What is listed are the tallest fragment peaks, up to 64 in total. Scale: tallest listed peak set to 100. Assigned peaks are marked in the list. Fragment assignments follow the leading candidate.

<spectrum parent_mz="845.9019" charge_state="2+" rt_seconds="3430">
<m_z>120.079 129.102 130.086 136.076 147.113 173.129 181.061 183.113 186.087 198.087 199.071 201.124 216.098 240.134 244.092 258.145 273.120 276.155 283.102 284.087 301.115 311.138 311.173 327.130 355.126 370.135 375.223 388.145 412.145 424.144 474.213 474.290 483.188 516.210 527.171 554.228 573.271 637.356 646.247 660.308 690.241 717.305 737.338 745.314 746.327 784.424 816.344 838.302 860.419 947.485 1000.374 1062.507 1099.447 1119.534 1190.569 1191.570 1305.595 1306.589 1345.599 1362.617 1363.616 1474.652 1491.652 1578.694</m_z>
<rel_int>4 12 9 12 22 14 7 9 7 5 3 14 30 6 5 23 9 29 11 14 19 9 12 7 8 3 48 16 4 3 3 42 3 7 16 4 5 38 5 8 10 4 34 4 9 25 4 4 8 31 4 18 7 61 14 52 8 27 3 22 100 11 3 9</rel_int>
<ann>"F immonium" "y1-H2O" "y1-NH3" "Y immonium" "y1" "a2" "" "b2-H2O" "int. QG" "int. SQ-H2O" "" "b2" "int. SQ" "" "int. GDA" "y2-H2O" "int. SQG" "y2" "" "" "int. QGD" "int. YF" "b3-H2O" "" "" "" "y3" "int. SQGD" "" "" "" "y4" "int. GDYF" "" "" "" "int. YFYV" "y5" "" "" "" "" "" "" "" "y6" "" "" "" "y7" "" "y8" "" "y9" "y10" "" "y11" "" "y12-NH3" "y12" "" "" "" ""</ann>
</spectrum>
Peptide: ISQGDAGDYFYVVEK, 99%
Elemental formula: C77H111N17O26
Error: +0.4 ppm
Matched intensity: 59%
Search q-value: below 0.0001
Measured neutral mass: 1689.789 Da
Cleavage: one end was not made by the enzyme
Order taken from the database: I1-S2

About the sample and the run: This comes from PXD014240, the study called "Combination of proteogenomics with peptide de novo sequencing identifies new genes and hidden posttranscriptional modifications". The sample material stems from Sordaria macrospora. Sample details: strain: R19027 (wild type); genotype: wild type; genome: PRJNA391581; material: mycelium; time: 7 days; medium: BMM liquid medium; method: trypsin digestion, pH 8. Peptides were produced with trypsin as the protease.